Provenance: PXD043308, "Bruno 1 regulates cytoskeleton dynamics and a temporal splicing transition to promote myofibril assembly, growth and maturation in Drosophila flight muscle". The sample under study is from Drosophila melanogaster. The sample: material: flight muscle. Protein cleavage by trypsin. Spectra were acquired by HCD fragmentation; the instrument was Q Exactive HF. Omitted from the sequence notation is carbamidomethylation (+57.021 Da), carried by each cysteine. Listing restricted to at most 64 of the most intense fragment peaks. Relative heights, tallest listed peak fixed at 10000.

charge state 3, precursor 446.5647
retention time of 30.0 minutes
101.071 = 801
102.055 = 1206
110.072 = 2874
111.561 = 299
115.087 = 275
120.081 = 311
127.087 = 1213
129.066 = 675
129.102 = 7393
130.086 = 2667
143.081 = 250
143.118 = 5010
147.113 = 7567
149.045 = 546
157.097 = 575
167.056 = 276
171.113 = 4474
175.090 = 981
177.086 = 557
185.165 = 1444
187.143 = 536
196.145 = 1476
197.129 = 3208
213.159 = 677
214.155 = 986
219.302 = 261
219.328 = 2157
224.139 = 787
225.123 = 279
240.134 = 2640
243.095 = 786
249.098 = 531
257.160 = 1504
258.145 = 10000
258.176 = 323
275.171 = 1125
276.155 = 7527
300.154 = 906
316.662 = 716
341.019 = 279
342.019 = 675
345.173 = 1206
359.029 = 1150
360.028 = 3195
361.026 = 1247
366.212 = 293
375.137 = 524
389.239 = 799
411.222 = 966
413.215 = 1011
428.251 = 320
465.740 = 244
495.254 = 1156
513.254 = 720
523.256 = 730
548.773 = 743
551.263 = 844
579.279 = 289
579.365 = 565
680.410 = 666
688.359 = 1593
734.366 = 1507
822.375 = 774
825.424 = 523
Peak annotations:
* 147.113 = y1 +K
* 275.171 = y2 +Q
* 688.359 = y6
* 825.424 = y7 +H
* 413.215 = y7++
* 513.254 = y9++ +AE
* 548.773 = y10++ +A
* 129.102 = y1-H2O
* 130.086 = y1-NH3
* 257.160 = y2-H2O
* 258.145 = y2-NH3
* 224.139 = b2-H2O
* 225.123 = b2-NH3
* 366.212 = b4-H2O
* 495.254 = b5-H2O
* 316.662 = b6-H2O++
* 345.173 = b7-H2O++
* 465.740 = b9-H2O++
* 523.256 = b10-H2O++
* 101.071 = a1
* 214.155 = a2
* 102.055 = E immonium
* 110.072 = H immonium
Hits:
1. QLAAEHGLQDQK (prob. 99%)
PTMs: none | Formula: C56H92N18O20 | Error: -0.9 ppm | Intensity explained: 47% | Cleavages seen: 6 of 11 | Source protein: LD37516p (Dmel\CG11771, Q9VC06) | Residues: 381-392 | Organism: Drosophila melanogaster | Measured neutral mass: 1336.672 Da | Residues the ladder does not order: Q1-L2, A4-E5, G7-D10